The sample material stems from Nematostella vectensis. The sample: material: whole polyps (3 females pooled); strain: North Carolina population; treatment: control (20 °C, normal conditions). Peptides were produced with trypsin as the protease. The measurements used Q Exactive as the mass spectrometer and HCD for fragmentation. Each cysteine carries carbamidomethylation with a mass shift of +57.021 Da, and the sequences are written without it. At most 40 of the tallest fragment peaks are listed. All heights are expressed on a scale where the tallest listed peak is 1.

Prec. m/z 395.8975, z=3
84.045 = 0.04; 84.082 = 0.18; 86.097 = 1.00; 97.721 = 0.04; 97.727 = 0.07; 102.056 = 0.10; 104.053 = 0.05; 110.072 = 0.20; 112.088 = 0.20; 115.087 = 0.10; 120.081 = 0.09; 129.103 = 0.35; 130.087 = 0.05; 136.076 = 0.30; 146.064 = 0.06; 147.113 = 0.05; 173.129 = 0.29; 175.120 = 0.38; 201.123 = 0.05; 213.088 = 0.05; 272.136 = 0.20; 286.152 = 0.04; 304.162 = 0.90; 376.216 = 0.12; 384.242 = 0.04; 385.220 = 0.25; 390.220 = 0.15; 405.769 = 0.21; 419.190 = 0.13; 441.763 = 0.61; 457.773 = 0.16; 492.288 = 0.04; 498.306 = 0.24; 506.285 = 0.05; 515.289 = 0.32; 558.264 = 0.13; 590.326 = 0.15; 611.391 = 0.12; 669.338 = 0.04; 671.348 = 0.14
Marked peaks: 84.05 [E-H2O immonium]; 86.10 [L/I immonium]; 102.06 [E immonium]; 112.09 [R-NH3 immonium]; 175.12 [y1]; 272.14 [b2]; 286.15 [y2-H2O]; 304.16 [y2]; 385.22 [b3]; 390.22 [precursor-NH3 3+]; 419.19 [y3]; 441.76 [b7 2+]; 457.77 [y7 2+]; 498.31 [b4]; 506.29 [b8 2+]; 515.29 [y8 2+]; 558.26 [y4-NH3]; 611.39 [b5]; 671.35 [y5-NH3]
Sequence: RDILLRDER - secure
PTMs: none
Calculated mass: 1184.6626 Da
Mass error: +6.8 ppm
Bonds covered: 8 of 8
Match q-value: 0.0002
Measured neutral mass: 1184.671 Da